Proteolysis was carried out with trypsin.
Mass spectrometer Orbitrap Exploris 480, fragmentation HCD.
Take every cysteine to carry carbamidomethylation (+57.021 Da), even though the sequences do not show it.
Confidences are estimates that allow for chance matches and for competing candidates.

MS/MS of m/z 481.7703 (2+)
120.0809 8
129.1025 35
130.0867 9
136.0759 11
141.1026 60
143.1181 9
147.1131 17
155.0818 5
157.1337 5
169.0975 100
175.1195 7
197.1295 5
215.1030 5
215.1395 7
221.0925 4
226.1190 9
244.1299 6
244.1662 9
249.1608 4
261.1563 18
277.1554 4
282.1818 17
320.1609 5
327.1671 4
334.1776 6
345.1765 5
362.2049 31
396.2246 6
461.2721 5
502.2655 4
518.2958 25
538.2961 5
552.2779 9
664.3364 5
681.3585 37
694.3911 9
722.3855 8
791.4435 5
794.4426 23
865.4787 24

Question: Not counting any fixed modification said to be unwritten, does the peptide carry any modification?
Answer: None.

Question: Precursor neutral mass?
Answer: From (m/z − 1.00728) × 2 we get 961.526 Da.

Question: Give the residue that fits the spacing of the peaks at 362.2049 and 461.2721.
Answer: A difference of 99.0672 is observed; it matches valine (V), residue mass 99.0684.

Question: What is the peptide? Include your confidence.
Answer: PAIYGVTNK
Match confidence: high

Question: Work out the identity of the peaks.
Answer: y1-H2O at 129.1025, y1-NH3 at 130.0867, Imm-Y at 136.0759, a2 at 141.1026, y1 at 147.1131, b2 at 169.0975, internal YG at 221.0925, y2-NH3 at 244.1299, internal IY-CO at 249.1608, y2 at 261.1563, internal IY at 277.1554, b3 at 282.1818, internal YGV at 320.1609, internal IYG at 334.1776, y3-NH3 at 345.1765, y3 at 362.2049, y4 at 461.2721, b5 at 502.2655, y5 at 518.2958, y6-NH3 at 664.3364, y6 at 681.3585, y7 at 794.4426, y8 at 865.4787

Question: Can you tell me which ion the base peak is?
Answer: m/z 169.0975, ion b2, the first 2 residues (PA), charge 1+.

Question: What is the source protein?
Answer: Carboxylic ester hydrolase (A0A8R2LYS6), residues 315 to 323 (other genes whose proteins hold it: 4).

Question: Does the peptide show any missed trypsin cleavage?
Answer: No missed sites.

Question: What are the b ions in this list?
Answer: b2, b3 and b5.